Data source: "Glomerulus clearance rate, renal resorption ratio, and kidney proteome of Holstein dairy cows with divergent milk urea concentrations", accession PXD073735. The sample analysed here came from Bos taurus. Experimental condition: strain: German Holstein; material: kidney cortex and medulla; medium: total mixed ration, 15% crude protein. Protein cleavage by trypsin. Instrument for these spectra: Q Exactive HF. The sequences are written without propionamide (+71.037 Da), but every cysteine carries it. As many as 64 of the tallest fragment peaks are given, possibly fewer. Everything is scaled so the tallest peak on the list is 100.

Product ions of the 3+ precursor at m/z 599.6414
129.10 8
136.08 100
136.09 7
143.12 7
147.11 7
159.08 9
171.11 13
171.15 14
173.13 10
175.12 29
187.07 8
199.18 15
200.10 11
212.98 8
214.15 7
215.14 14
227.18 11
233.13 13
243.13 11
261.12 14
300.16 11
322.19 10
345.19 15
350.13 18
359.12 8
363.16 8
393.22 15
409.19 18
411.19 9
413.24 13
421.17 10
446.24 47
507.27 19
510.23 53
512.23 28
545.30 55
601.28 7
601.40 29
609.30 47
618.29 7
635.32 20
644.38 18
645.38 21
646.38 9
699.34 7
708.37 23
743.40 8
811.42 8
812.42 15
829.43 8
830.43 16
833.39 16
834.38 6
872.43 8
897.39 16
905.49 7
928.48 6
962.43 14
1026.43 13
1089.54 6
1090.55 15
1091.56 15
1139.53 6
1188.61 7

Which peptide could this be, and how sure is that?
IGIELTDSPYVVTSM(+15.99)R
Posterior probability: 0.99

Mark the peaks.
{"136.08": "immonium Y", "143.12": "a2+", "171.11": "b2+", "175.12": "y1+", "300.16": "int. GIE", "345.19": "y3-CH4SO+", "409.19": "y3+", "413.24": "b4+", "446.24": "y4-CH4SO+", "510.23": "y4+", "545.30": "y5-CH4SO+", "609.30": "y5+", "708.37": "y6+", "811.42": "b8-H2O+", "829.43": "b8+", "1089.54": "b10+", "1188.61": "b11+"}